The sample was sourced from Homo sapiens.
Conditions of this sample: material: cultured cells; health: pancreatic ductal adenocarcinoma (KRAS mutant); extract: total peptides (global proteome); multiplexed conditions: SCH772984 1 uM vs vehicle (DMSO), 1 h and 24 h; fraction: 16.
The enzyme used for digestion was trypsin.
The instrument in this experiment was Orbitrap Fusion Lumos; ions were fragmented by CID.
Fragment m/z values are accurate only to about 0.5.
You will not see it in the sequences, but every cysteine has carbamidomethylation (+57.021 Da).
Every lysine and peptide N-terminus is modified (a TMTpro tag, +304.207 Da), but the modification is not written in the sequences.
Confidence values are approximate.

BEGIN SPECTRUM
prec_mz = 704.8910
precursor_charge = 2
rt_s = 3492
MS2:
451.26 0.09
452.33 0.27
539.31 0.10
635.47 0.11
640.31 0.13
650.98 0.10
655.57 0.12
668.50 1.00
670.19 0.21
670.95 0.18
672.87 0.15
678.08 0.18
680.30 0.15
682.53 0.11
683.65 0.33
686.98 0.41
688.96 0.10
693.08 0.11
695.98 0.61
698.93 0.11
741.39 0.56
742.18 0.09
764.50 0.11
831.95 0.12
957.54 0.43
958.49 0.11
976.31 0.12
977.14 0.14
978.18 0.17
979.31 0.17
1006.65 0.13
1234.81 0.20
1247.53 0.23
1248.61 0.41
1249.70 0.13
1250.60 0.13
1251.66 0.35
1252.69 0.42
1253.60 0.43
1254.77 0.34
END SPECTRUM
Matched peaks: 741.39 = y6, 957.54 = y8, 452.33 = b1, 539.31 = b2, 668.50 = b3, 1006.65 = b6, 1234.81 = b8, 640.31 = a3, 695.98 = precursor-H2O++, 958.49 = y8 M+1
Best candidate: FSEPLQVER (very strong, 98%)
PTMs: only the fixed ones; Chemical formula: C57[13C]7H102N14[15N]2O19; Share of listed intensity explained: 38%; Bond coverage: 5 of 8; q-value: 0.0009; Protein: Sterile alpha motif domain-containing protein 9 (SAMD9, Q5K651); Position in protein: 1323-1331; Stretches of unproven order: P4-Q6, V7-E8